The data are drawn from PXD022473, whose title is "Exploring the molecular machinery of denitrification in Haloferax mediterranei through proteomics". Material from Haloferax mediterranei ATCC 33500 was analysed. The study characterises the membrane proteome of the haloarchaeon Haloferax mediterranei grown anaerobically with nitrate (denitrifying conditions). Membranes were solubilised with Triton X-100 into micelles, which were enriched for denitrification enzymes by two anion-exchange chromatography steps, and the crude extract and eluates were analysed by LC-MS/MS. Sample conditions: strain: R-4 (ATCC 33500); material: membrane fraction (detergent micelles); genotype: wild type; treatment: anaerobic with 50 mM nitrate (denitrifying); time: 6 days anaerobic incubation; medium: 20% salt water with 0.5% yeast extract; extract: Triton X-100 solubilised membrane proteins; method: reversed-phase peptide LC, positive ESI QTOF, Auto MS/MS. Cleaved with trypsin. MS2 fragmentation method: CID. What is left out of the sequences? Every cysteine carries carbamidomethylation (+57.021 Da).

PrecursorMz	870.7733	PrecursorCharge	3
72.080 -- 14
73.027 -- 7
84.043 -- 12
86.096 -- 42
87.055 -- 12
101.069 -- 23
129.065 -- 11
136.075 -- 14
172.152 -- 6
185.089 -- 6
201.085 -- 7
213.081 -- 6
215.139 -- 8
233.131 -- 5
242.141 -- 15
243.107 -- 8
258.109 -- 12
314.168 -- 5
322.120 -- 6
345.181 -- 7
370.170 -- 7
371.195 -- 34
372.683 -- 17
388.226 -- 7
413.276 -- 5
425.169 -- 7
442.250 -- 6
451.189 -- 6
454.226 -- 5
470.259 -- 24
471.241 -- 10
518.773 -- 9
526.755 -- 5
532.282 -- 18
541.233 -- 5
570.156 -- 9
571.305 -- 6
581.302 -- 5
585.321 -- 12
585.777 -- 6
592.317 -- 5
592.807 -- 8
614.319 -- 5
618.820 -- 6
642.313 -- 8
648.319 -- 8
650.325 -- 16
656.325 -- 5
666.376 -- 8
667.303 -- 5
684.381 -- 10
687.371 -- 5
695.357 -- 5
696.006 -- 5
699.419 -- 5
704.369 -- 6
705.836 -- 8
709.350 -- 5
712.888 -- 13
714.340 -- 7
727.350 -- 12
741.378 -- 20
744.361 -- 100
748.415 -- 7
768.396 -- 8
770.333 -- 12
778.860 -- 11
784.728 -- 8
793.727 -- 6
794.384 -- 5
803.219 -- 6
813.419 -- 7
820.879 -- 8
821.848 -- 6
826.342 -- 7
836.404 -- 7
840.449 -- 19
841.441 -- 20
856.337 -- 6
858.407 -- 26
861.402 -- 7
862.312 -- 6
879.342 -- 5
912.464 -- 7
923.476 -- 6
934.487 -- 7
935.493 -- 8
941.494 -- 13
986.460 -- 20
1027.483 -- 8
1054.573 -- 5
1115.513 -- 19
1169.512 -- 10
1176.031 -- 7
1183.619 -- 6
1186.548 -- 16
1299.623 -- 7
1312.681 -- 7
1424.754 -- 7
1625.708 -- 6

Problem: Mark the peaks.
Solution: 388.23 [y3 +NVR], 532.28 [y5 +GS], 744.36 [y7 +PD], 372.68 [y7^2+], 858.41 [y8 +N], 986.46 [y9 +Q], 1115.51 [y10 +E], 1186.55 [y11 +A], 1299.62 [y12 +L], 650.33 [y12^2+], 714.34 [y13^2+ +Q], 778.86 [y14^2+ +E], 371.20 [b3 +IEQ], 470.26 [b4 +V], 642.31 [b6 +GD], 741.38 [b7 +V], 840.45 [b8 +V], 941.49 [b9 +T], 1054.57 [b10 +L], 1183.62 [b11 +E], 1424.75 [b13 +QL], 727.35 [y7-NH3], 1169.51 [y11-NH3], 705.84 [y13-NH3^2+], 923.48 [b9-H2O], 215.14 [a2], 201.09 [int. AE], 243.11 [int. QN], 258.11 [int. EQ], 314.17 [int. DVV], 413.28 [int. VVTL], 72.08 [immonium V], 84.04 [immonium E-H2O], 86.10 [immonium L/I], 87.06 [immonium N], 101.07 [immonium Q]

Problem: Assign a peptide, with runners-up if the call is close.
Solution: IEQVGDVVTLEQLAEQNPDGSNVR
Certainty: firm

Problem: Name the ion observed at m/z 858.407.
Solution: m/z 858.407: y8, the last 8 residues (NPDGSNVR), charge 1+.

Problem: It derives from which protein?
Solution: Large ribosomal subunit protein eL18 (rpl18A, I3R8A5), residues 90 to 113.